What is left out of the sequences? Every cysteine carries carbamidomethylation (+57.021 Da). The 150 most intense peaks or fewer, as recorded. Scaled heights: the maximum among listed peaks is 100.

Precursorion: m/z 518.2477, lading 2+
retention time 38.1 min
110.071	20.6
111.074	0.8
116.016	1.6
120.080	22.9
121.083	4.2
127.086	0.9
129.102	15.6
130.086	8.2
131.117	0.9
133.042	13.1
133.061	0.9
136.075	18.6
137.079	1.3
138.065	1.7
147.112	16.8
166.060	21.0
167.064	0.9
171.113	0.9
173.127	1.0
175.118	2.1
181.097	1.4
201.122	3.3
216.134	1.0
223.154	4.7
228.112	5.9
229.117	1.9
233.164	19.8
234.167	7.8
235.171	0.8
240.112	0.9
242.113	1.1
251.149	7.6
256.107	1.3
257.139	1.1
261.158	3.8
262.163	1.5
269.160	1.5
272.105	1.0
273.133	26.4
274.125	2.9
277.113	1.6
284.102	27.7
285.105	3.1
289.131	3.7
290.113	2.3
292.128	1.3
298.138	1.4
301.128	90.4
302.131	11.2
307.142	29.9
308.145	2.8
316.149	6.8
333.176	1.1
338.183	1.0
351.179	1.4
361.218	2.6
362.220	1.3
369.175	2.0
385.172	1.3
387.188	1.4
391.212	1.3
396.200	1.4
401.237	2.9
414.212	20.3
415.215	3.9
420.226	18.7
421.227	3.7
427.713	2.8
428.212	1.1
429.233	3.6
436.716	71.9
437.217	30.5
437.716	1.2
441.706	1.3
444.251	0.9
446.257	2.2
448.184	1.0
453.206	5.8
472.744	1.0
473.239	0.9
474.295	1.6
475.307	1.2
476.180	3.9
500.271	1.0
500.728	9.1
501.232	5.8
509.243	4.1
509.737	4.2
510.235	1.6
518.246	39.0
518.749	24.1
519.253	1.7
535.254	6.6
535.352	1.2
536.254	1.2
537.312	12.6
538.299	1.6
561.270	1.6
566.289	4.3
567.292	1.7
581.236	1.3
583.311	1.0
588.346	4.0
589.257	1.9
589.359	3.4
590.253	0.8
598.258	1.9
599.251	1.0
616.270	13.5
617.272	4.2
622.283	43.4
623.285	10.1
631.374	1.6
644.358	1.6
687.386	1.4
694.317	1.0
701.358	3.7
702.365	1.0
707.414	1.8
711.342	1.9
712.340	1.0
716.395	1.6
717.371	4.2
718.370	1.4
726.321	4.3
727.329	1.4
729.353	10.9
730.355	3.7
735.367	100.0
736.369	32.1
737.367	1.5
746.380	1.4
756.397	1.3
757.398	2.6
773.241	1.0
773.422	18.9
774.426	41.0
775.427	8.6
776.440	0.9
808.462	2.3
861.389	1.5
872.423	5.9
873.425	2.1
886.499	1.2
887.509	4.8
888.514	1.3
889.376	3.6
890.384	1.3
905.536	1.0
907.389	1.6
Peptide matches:
1. YHLSDLCK: 0.99
Modified residues: only the fixed ones; Molecular formula: C45H70N12O14S; Monoisotopic mass: 1034.4855 Da; Bond coverage: 7 of 7; Protein match: Immunoglobulin J chain (JCHAIN, P01591)
What each peak is: 147.11 y1, 307.14 y2, 420.23 y3, 535.25 y4, 622.28 y5, 735.37 y6, 872.42 y7, 436.72 y7++, 301.13 b2, 414.21 b3, 616.27 b5, 729.35 b6, 889.38 b7, 129.10 y1-H2O, 130.09 y1-NH3, 289.13 y2-H2O, 290.11 y2-NH3, 427.71 y7-H2O++, 396.20 b3-H2O, 598.26 b5-H2O, 711.34 b6-H2O, 273.13 a2, 701.36 a6, 861.39 a7, 509.24 p-H2O++, 509.74 p-NH3++, 518.25 p++, 173.13 int(LS-CO), 201.12 int(LS), 223.15 int(HL-CO), 229.12 int(DL), 251.15 int(HL), 298.14 int(LSD-H2O), 316.15 int(LSD), 338.18 int(HLS), 429.23 int(LSDL), 453.21 int(HLSD), 476.18 int(SDLC), 110.07 imm. H, 133.04 imm. C(cam), 136.08 imm. Y, 111.07 imm. H isotope, 137.08 imm. Y isotope, 302.13 b2 isotope, 308.15 y2 isotope, 415.22 b3 isotope, 421.23 y3 isotope, 428.21 y7-H2O++ isotope, 437.22 y7++ isotope, 437.72 y7++ 2nd isotope, 510.24 p-NH3++ isotope, 518.75 p++ isotope, 519.25 p++ 2nd isotope, 536.25 y4 isotope, 617.27 b5 isotope, 623.29 y5 isotope, 702.37 a6 isotope, 712.34 b6-H2O isotope, 730.36 b6 isotope, 736.37 y6 isotope, 737.37 y6 2nd isotope, 873.43 y7 isotope, 890.38 b7 isotope

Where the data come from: Taxonomy: Homo sapiens. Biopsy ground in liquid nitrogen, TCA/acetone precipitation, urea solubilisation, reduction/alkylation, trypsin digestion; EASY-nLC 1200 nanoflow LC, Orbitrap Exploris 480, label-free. The sample: material: colon biopsy tissue; clinical group: severe ulcerative colitis; treatment: none (no infliximab history). Proteins were cut into peptides with trypsin. Fragmentation was carried out by HCD, with Orbitrap Exploris 480 as the instrument.